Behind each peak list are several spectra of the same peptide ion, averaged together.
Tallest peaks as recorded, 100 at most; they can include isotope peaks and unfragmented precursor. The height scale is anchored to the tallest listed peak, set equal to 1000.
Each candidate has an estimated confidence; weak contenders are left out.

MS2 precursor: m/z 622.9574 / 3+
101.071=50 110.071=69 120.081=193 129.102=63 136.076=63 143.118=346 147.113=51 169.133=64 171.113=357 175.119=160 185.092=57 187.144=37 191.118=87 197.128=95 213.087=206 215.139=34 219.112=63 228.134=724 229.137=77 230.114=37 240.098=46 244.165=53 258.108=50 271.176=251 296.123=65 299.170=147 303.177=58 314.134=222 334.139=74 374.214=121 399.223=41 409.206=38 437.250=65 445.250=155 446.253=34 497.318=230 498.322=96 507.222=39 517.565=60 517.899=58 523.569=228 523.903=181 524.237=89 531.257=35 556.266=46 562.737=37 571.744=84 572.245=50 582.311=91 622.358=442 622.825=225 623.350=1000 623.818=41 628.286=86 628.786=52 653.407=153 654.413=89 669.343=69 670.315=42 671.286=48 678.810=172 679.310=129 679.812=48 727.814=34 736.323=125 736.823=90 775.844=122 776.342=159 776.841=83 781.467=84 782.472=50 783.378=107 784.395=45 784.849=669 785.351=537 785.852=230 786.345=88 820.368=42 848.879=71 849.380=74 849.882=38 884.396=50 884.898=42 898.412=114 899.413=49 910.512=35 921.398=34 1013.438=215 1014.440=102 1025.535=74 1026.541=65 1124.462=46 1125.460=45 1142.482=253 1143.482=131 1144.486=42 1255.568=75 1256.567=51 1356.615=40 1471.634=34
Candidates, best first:
- VAGAPDTLEDDNSHAAQR (high)
Mods: none
Theoretical neutral mass: 1865.8504 Da
Organism: Escherichia coli
Peak identities: 228.134 [b3]; 784.849 [y14++]; 785.351 [y14++ M+1]; 171.113 [b2]; 143.118 [a2]; 1142.482 [y10]; 271.176 [a4]; 785.852 [y14++ M+2]; 314.134 [int(PDT)]; 1013.438 [y9]; 213.087 [int(PD)]; 678.810 [y12++]; 175.119 [y1]; 776.342 [y14-NH3++]; 445.250 [y4]; 299.170 [b4]; 1143.482 [y10 M+1]; 679.310 [y12++ M+1]; 736.323 [y13++]; 775.844 [y14-H2O++]; 374.214 [y3]; 898.412 [y8]; 783.378 [y7]; 1014.440 [y9 M+1]; 197.128 [int(TL-H2O)]; 582.311 [y5]; 736.823 [y13++ M+1]; 786.345 [y14++ M+3]; 628.286 [y11++]; 571.744 [y10++]; 776.841 [y14-NH3++ M+1]; 229.137 [b3 M+1]; 1255.568 [y11]; 849.380 [y16++ M+1]; 848.879 [y16++]; 669.343 [y6]; 110.071 [imm. H]; 296.123 [int(PDT-H2O)]; 303.177 [y2]; 185.092 [int(PD-CO)]; 628.786 [y11++ M+1]; 1256.567 [y11 M+1]; 884.396 [y17++]; 101.071 [imm. Q]; 572.245 [y10++ M+1]; 899.413 [y8 M+1]; 671.286 [int(PDTLED)]; 679.812 [y12++ M+2]; 556.266 [int(PDTLE)]; 1124.462 [y10-H2O]; 1125.460 [y10-H2O M+1]; 884.898 [y17++ M+1]; 1144.486 [y10 M+2]; 820.368 [y15++]; 1356.615 [y12]; 507.222 [y9++]; 849.882 [y16++ M+2]; 187.144 [int(TL-CO)]; 562.737 [y10-H2O++]; 727.814 [y13-NH3++]; 215.139 [int(TL)]; 1471.634 [y13]; 446.253 [y4 M+1]

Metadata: Material from Escherichia coli was analysed. Fragmentation mode: HCD.